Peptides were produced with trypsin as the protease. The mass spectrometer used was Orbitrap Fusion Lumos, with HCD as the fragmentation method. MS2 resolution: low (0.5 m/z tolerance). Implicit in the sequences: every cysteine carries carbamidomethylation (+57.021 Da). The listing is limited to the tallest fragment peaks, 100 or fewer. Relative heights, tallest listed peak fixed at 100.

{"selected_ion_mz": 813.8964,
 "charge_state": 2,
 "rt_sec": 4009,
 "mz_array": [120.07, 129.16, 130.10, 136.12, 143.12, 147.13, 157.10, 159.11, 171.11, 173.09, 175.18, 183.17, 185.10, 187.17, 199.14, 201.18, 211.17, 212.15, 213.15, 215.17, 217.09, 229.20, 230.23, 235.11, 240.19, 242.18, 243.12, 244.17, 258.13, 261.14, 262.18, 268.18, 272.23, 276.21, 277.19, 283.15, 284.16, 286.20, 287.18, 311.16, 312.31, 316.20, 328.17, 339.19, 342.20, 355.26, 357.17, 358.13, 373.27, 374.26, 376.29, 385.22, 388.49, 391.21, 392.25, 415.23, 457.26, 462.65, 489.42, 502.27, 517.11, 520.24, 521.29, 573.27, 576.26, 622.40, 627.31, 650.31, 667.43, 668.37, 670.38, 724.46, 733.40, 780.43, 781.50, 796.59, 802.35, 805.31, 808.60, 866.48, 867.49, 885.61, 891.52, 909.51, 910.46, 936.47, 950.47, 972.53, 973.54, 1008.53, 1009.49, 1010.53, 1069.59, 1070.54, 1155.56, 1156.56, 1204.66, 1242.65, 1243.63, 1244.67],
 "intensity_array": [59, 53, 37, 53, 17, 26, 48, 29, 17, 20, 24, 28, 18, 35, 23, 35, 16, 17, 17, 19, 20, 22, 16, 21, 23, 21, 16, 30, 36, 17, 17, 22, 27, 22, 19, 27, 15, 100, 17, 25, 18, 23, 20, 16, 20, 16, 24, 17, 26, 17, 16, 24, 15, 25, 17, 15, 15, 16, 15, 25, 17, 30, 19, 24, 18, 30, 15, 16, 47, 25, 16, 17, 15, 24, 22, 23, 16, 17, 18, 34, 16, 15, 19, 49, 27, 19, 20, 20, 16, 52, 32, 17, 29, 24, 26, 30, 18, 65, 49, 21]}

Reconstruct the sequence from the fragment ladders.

With m/z 813.8964 and charge 2+, the precursor has a neutral mass of 1625.778 Da.

Starting from water plus a proton (19.018), the y series reads from the C-terminus:
y1 147.13: +128.11 = K/Q
y2 276.21: +129.08 = E
y3 391.21: +115.00 = D
y4 520.24: +129.03 = E
y5 667.43: +147.19 = F
y6 780.43: +113.00 = L/I
y7 909.51: +129.08 = E
y8 1008.53: +99.02 = V
y9 1155.56: +147.03 = F
y10 1242.65: +87.09 = S
From the final y ion to the whole peptide (MH+): 384.14 = a gap that this step does not resolve

b ions, from the N-terminus, starting at a proton (1.007):
b? 157.10: +156.09 = a mass that would fit R, or G + V
b? 286.20: +129.10 = E
b? 385.22: +99.02 = V

So far the sequence reads [156.09 Da]EVSFVELFEDE(K/Q), with masses in place of the unread parts. Mass does not tell L from I, so L stands for either.

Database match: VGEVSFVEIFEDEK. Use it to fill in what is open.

156.09: VG, 156.090 by calculation
The whole peptide comes to 1625.782 Da, against 1625.778 measured.

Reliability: 99%
Fragment assignments: 120.07 is imm F; 129.16 is a2+; 147.13 is y1+; 157.10 is b2+; 258.13 is a3+; 268.18 is b3-H2O+; 276.21 is y2+; 286.20 is b3+; 357.17 is a4+; 373.27 is y3-H2O+; 385.22 is b4+; 391.21 is y3+; 502.27 is y4-H2O+; 520.24 is y4+; 650.31 is y5-NH3+; 667.43 is y5+; 668.37 is y5+ iso1; 780.43 is y6+; 909.51 is y7+; 910.46 is y7+ iso1; 1008.53 is y8+; 1009.49 is y8+ iso1; 1155.56 is y9+; 1242.65 is y10+; 1243.63 is y10+ iso1